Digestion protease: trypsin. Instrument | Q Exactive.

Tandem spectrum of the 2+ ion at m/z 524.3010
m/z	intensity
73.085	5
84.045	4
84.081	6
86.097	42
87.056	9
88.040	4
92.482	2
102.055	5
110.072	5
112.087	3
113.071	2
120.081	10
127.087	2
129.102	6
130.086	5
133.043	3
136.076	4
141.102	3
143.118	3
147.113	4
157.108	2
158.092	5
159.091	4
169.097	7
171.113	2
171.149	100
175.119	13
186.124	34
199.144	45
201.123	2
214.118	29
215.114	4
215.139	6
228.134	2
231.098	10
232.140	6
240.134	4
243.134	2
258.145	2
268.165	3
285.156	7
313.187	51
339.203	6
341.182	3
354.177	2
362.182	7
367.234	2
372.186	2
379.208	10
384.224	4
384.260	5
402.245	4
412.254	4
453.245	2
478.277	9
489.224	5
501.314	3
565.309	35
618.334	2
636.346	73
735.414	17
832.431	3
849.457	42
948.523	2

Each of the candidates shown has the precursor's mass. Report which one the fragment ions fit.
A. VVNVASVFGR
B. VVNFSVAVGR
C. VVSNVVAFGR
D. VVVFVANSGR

It's A: VVNVASVFGR.

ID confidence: high, 99%
Fragment assignments:
- imm N, 87.056
- imm R-NH3, 112.087
- imm F, 120.081
- int. VA-CO, 143.118
- y1-H2O+, 157.108
- y1-NH3+, 158.092
- int. VA, 171.113
- a2+, 171.149
- y1+, 175.119
- int. VN-CO, 186.124
- b2+, 199.144
- int. VN, 214.118
- y2-NH3+, 215.114
- y2+, 232.140
- int. VAS-H2O, 240.134
- int. VAS, 258.145
- int. NVA, 285.156
- b3+, 313.187
- y3-NH3+, 362.182
- int. NVAS, 372.186
- y3+, 379.208
- int. VNVA, 384.224
- a4+, 384.260
- b4+, 412.254
- y4+, 478.277
- y5+, 565.309
- y6-H2O+, 618.334
- y6+, 636.346
- y7+, 735.414
- y8-NH3+, 832.431
- y8+, 849.457
- y9+, 948.523